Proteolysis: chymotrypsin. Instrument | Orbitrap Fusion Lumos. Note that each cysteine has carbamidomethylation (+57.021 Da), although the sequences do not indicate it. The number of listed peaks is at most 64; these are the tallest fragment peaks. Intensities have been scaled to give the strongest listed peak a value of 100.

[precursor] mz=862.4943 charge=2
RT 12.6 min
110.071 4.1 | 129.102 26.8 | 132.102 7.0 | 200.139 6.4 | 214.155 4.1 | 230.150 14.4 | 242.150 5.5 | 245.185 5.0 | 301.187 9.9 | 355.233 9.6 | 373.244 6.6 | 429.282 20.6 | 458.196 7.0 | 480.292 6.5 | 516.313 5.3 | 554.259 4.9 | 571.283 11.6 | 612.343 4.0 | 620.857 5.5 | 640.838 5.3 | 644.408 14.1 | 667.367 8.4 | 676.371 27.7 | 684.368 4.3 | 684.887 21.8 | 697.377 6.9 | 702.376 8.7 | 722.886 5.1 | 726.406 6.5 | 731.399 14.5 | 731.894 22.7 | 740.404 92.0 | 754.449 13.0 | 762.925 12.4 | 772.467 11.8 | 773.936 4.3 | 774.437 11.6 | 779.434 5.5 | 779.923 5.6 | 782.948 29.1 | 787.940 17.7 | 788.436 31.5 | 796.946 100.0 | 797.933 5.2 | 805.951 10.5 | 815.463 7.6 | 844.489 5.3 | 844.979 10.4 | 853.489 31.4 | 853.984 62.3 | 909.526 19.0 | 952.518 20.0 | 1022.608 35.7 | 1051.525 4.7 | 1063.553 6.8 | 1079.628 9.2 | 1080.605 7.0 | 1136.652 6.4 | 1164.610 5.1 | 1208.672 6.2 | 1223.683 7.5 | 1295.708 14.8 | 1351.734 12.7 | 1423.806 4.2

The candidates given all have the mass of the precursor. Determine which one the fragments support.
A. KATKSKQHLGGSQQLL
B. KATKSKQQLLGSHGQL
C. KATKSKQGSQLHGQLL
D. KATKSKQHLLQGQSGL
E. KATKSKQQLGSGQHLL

Candidate A: KATKSKQHLGGSQQLL. Matches (b and y ions) = 26 for A, 13 for B, 18 for C, 17 for D and 15 for E.

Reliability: very high, 99%
Assignments: 110.071 (imm(H)), 132.102 (y1), 200.139 (b2), 214.155 (internal-QL-28), 230.150 (internal-TK), 242.150 (internal-QL), 245.185 (y2), 301.187 (b3), 355.233 (y3-18), 373.244 (y3), 429.282 (b4), 516.313 (b5), 612.343 (b12(2+)), 644.408 (b6), 667.367 (b13-18(2+)), 676.371 (b13(2+)), 684.368 (y7-18), 702.376 (y7), 731.399 (b14-18(2+)), 731.894 (b14-17(2+)), 740.404 (b14(2+)), 754.449 (b7-18), 762.925 (y14(2+)), 772.467 (b7), 787.940 (b15-18(2+)), 788.436 (b15-17(2+)), 796.946 (b15(2+)), 815.463 (y8), 853.489 (precursor-18(2+)), 853.984 (precursor-17(2+)), 909.526 (b8), 952.518 (y9), 1022.608 (b9), 1063.553 (y10-17), 1079.628 (b10), 1136.652 (b11), 1208.672 (y11), 1223.683 (b12), 1295.708 (y12), 1351.734 (b13), 1423.806 (y13)